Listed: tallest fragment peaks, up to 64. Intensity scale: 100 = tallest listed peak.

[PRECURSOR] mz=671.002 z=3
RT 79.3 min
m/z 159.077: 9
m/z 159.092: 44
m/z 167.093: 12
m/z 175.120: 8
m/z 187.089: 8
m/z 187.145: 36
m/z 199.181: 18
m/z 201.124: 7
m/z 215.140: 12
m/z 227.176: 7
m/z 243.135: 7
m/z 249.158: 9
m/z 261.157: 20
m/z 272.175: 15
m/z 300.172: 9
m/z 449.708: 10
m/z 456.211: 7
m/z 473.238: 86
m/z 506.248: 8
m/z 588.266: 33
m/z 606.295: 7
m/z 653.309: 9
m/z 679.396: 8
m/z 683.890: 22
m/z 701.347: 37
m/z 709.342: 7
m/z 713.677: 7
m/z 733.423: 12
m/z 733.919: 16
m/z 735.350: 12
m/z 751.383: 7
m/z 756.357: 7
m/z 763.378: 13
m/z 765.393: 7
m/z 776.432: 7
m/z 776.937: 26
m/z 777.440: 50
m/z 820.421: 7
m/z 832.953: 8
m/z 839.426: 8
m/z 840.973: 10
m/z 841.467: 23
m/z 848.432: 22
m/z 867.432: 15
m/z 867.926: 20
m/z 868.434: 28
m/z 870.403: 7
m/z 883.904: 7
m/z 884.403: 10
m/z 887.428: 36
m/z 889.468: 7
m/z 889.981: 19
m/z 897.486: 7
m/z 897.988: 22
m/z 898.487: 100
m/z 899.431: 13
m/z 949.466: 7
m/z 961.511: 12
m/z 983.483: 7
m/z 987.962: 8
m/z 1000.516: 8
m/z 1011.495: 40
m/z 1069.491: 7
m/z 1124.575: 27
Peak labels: 473.238 is y4, 159.092 is W immonium, 1011.495 is b8, 701.347 is y6, 887.428 is y7, 588.266 is y5, 868.434 is y14-17^2 M+2, 1124.575 is b9, 867.926 is y14-17^2 M+1, 261.157 is y2, 867.432 is y14-17^2, 449.708 is b7^2, 506.248 is b8^2, 1000.516 is y8, 983.483 is y8-17, 870.403 is y7-17, 456.211 is y4-17
Leading candidate: YPVH(cam)QSELLWIDPDNK [0.25] or (cam)-YPVHQSELLWIDPDNK [0.05] or YPVHQSE(cam)LLWIDPDNK [0.05]
Positional isomers that this scan does not fully resolve.
Measured neutral mass: 2009.984 Da

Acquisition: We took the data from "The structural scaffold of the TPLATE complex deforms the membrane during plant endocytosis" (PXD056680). The sample under study is from Arabidopsis thaliana. Purified TPLATE complex crosslinked with DSSO in solution, reduced, alkylated, Trypsin/LysC digested; nanoLC on 50 cm μPAC C18 column, Orbitrap Fusion Lumos data-dependent acquisition with stepped HCD. Protein digestion was performed with trypsin.